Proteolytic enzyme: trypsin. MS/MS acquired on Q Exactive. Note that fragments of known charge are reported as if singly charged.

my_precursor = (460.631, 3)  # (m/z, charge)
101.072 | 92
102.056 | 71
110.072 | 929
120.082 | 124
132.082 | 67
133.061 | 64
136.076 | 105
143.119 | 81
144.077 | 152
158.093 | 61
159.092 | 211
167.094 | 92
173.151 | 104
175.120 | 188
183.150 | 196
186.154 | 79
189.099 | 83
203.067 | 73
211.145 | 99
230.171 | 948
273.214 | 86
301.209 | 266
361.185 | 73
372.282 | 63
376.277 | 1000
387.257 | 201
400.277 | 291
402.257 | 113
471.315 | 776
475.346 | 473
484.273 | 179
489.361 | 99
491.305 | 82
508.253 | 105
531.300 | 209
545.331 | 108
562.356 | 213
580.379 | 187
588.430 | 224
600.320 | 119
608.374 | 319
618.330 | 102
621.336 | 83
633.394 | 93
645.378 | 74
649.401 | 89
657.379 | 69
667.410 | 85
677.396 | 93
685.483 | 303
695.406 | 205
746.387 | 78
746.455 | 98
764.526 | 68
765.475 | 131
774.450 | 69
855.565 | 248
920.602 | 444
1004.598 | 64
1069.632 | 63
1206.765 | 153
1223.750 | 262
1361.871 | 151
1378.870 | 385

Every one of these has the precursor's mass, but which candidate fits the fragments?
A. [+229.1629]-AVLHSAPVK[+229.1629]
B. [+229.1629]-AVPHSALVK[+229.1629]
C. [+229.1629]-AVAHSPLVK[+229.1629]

[+229.1629]-AVAHSPLVK[+229.1629], candidate C. b and y ions that find a matching peak: 5 for A, 6 for B and 9 for C.

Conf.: 99%
Ions assigned: 110.07 [imm(H)] | 183.15 [PL-CO internal] | 211.15 [PL internal] | 230.17 [intact tag] | 273.21 [a_1] | 301.21 [b_1] | 372.28 [a_2] | 376.28 [y_1] | 400.28 [b_2] | 471.32 [b_3] | 475.35 [y_2] | 580.38 [a_4] | 588.43 [y_3] | 608.37 [b_4] | 667.41 [a_5] | 677.40 [b_5-H2O] | 685.48 [y_4] | 695.41 [b_5] | 774.45 [b_6-H2O]